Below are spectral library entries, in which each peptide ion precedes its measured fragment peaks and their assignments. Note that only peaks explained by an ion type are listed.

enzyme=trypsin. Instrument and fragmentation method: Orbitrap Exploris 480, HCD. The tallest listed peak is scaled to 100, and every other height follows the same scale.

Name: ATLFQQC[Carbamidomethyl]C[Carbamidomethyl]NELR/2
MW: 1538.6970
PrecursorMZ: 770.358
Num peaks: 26
120.081 59 imm(F)
133.043 24 imm(C(cam))
145.097 7 a2
155.081 30 b2-H2O
173.092 22 b2
175.119 40 y1
187.144 8 internal TL-CO
215.139 7 internal TL
233.165 13 internal LF-CO
257.125 20 internal QQ
261.160 11 internal LF
268.165 88 b3-H2O
276.135 21 internal FQ
286.176 14 b3
288.202 19 y2
405.248 9 a4
433.245 9 b4
531.288 11 y4
545.231 16 y8-H2O²⁺
691.317 24 y5
851.348 72 y6
979.406 100 y7
1090.435 35 y8-NH3
1107.461 89 y8
1254.534 73 y9
1367.617 14 y10
Reliability: 99%